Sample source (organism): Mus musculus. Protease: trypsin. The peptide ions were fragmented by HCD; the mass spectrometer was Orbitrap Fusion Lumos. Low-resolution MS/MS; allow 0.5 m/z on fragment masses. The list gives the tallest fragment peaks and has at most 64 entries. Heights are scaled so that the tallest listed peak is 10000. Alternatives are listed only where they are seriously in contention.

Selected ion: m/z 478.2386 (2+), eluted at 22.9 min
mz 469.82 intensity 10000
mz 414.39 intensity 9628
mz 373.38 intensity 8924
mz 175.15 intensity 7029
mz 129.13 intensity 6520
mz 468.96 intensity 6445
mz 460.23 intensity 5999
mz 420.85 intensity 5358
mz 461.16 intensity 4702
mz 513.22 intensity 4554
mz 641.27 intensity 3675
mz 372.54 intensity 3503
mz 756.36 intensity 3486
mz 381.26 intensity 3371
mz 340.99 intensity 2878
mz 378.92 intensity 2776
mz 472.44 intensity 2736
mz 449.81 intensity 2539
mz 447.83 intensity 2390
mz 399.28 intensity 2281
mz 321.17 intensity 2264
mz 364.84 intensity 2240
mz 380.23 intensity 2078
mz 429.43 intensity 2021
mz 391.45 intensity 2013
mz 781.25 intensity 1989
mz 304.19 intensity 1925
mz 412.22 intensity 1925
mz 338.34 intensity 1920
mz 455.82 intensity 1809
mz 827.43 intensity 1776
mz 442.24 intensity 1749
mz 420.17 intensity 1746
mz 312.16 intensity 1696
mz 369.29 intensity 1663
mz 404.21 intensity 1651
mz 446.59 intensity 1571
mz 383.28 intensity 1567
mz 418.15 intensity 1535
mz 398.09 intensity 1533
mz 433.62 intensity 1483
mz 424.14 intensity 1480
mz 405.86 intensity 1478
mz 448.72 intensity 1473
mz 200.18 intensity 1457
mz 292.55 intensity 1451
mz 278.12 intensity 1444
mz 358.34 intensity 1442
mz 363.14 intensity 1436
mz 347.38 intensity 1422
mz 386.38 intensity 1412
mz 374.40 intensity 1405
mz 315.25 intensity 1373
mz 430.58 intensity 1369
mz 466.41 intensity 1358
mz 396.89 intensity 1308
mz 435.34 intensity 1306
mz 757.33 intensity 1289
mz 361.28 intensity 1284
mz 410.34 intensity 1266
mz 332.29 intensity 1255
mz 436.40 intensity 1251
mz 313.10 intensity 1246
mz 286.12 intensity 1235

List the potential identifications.
GAADKNSHR - 0.99

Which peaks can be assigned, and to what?
b2 (129.13), y1 (175.15), b3 (200.18), y2 (312.16), b4 (315.25), y6²⁺ (378.92), y3 (399.28), y7²⁺ (414.39), y8²⁺ (449.81), prec-H2O²⁺ (468.96), y4 (513.22), y5 (641.27), y6 (756.36), y6 13C (757.33), b8 (781.25), y7 (827.43)

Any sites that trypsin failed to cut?
1 left uncut: after K5.